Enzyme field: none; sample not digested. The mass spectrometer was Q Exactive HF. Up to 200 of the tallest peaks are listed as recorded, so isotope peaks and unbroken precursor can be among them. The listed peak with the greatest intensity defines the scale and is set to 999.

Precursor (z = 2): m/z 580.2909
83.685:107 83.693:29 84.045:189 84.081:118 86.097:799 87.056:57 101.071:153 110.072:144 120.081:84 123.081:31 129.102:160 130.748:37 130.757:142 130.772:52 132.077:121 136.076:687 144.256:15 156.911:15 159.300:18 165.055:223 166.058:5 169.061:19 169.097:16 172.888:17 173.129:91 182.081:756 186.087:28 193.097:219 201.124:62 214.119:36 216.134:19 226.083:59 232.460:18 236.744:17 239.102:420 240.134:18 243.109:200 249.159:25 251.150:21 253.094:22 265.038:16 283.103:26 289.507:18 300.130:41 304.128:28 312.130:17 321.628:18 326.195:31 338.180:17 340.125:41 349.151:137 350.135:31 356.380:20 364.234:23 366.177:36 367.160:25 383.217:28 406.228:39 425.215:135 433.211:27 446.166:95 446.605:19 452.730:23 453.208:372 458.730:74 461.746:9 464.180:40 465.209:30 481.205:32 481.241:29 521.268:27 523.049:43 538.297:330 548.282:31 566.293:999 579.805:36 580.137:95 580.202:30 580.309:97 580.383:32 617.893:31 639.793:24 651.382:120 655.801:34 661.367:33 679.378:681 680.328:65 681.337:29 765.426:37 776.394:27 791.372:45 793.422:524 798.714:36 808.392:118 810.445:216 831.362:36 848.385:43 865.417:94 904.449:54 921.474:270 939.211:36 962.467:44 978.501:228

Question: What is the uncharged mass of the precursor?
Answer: (m/z − 1.00728) × 2 = 1158.567 Da.

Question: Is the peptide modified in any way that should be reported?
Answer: None to report.

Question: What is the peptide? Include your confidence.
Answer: LSDHLINQGY (confident, 98%)

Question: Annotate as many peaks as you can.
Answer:
m/z 84.045: immonium Q-NH3
m/z 86.097: immonium L/I
m/z 87.056: immonium N
m/z 101.071: immonium Q
m/z 110.072: immonium H
m/z 136.076: immonium Y
m/z 173.129: a2
m/z 182.081: y1
m/z 186.087: QG internal
m/z 201.124: b2
m/z 239.102: y2
m/z 243.109: NQ internal
m/z 251.150: HL internal
m/z 253.094: DH internal
m/z 300.130: NQG internal
m/z 340.125: SDH internal
m/z 349.151: y3-H2O
m/z 350.135: y3-NH3
m/z 364.234: HLI internal
m/z 366.177: DHL internal
m/z 367.160: y3
m/z 425.215: a4
m/z 452.730: b8-NH3++
m/z 453.208: b4
m/z 464.180: y4-NH3
m/z 481.205: y4
m/z 481.241: b9-NH3++
m/z 538.297: a5
m/z 548.282: b5-H2O
m/z 566.293: b5
m/z 651.382: a6
m/z 661.367: b6-H2O
m/z 679.378: b6
m/z 765.426: a7
m/z 776.394: b7-NH3
m/z 793.422: b7
m/z 904.449: b8-NH3
m/z 921.474: b8
m/z 978.501: b9